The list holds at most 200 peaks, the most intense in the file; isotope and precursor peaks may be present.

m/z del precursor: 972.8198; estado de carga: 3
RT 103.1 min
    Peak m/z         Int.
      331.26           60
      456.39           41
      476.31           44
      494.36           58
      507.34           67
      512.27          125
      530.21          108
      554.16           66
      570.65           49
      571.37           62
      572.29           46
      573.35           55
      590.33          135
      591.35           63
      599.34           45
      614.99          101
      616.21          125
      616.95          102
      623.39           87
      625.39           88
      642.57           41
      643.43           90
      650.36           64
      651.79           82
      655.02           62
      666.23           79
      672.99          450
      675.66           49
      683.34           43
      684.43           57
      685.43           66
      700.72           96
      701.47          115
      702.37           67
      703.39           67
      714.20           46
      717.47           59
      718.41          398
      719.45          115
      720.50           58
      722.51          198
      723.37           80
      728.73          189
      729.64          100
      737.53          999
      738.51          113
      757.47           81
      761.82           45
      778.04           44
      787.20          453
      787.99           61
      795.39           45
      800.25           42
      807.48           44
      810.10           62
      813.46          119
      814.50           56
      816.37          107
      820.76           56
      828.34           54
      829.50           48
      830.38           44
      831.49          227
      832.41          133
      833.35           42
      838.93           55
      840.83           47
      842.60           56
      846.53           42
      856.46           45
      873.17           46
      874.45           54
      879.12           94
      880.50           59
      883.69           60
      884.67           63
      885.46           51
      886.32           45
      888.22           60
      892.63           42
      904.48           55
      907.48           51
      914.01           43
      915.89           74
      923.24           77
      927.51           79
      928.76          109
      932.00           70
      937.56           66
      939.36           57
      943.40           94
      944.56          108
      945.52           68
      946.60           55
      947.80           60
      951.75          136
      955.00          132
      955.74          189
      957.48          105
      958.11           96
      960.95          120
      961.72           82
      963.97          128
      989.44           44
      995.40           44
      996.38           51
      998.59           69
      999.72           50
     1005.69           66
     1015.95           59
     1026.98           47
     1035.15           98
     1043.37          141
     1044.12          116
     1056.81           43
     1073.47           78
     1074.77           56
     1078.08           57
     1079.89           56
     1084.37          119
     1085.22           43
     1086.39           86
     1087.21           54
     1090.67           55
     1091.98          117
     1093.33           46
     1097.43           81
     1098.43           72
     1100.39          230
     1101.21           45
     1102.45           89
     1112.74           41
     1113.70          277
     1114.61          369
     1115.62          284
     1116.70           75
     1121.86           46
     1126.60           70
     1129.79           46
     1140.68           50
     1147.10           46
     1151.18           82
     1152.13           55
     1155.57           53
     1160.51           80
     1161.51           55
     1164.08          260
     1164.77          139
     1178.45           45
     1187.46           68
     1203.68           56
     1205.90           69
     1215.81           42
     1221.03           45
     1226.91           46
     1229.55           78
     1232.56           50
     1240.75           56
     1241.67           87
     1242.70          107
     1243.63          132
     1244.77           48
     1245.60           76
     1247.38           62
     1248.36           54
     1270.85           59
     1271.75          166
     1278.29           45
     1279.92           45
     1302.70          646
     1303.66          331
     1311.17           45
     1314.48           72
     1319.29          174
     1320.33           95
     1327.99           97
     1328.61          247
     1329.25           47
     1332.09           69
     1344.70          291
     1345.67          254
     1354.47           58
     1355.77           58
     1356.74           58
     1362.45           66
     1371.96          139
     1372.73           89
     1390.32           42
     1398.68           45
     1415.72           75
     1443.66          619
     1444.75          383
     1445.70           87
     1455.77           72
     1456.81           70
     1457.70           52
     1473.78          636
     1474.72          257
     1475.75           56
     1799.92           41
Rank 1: VVNSSEEDKENIVPSESEILQNTISR
Reliability: 99%
Molecular formula: C121H202N34O49
Theoretical neutral mass: 2915.4360 Da
Matched intensity: 37%
Precursor neutral mass: 2915.438 Da
Annotation: y4+ (476.31) | y5-NH3+ (573.35) | y5+ (590.33) | y5+ isotope (591.35) | b6-NH3+ (599.34) | b11++ or b6+ (616.21) | b12++ (672.99) | y6+ (718.41) | y6+ isotope (719.45) | b13++ (722.51) | y13++ (737.53) | y14++ (787.20) | y7-H2O+ (813.46) | y7+ (831.49) | b16++ (879.12) | y8+ (944.56) | y8+ isotope (945.52) | b19++ (1043.37) | y20++ (1151.18) | b21++ (1164.08) | b23++ or y11-H2O+ (1271.75) | y23++ (1302.70) | b24-H2O++ (1319.29) | b12+ (1344.70) | b12+ isotope (1345.67) | b25++ (1371.96) | b13+ (1443.66) | b13+ isotope (1444.75) | y13+ (1473.78) | y13+ isotope (1474.72) | y16+ (1799.92)

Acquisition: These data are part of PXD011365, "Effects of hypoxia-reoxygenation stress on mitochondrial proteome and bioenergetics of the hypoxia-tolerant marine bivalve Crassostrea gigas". Sample source (organism): Magallana gigas. Conditions of this sample: material: gill mitochondria; extract: phosphoprotein-enriched mitochondrial proteins. The proteins had been digested by trypsin. Fragmentation was carried out by CID. The fragment scans are low resolution (about ±0.5 m/z).